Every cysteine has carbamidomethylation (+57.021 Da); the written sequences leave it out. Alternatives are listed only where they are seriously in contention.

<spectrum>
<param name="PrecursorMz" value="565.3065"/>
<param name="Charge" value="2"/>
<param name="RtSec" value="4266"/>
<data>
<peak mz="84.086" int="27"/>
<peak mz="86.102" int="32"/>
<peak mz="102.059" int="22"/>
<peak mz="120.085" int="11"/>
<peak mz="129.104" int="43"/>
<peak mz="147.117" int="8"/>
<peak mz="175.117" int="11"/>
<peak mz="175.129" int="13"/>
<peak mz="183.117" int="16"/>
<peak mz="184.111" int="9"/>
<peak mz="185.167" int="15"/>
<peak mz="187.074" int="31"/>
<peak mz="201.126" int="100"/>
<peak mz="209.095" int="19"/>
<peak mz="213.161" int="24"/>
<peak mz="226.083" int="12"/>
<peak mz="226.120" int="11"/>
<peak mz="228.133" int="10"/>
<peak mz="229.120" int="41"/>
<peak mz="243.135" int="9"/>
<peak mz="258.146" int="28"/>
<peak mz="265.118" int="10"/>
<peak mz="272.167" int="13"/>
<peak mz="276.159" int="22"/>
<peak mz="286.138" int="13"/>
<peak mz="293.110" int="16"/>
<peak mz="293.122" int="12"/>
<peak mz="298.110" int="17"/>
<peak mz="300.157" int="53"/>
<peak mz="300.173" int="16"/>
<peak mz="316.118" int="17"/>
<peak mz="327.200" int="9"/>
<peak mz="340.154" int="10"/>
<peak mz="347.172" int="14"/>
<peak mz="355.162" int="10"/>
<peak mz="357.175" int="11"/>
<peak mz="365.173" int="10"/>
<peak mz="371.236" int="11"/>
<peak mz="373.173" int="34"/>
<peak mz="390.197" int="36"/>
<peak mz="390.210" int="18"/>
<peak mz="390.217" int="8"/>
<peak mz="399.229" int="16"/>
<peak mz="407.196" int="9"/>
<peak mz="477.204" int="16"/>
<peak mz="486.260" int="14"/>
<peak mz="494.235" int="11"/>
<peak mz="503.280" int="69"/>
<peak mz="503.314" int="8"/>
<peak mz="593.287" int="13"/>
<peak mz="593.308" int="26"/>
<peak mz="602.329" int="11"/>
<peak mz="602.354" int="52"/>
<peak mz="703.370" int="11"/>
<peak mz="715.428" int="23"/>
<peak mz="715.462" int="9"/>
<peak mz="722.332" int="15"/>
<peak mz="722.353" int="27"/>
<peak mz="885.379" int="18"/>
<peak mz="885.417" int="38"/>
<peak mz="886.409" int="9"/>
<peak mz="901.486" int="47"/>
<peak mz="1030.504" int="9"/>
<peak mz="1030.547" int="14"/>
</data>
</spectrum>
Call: VEGEIVLNEK (almost certain)
Modified residues: none | Calculated mass: 1128.6027 Da | Mass error: -3.7 ppm | Matched intensity: 43% | Backbone bonds with an ion: 8 of 9 | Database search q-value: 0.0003 | Source protein: Bifunctional DNA-directed RNA polymerase subunit beta-beta' (rpoBC, O25806) | Protein's organism: Helicobacter pylori
Marked peaks:
- y2, 276.159
- y3, 390.197
- y4, 503.280
- y5, 602.354
- y6, 715.428
- y8, 901.486
- y9, 1030.547
- b2, 229.120
- b3, 286.138
- y3-NH3, 373.173
- y4-NH3, 486.260
- a2, 201.126
- a3, 258.146
- GEI internal, 300.157
- VLN internal, 327.200
- LNE internal, 357.175

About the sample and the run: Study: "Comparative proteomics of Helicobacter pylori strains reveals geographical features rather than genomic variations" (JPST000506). Recorded for this sample: organism: Helicobacter pylori. Enzyme used for proteolysis: trypsin.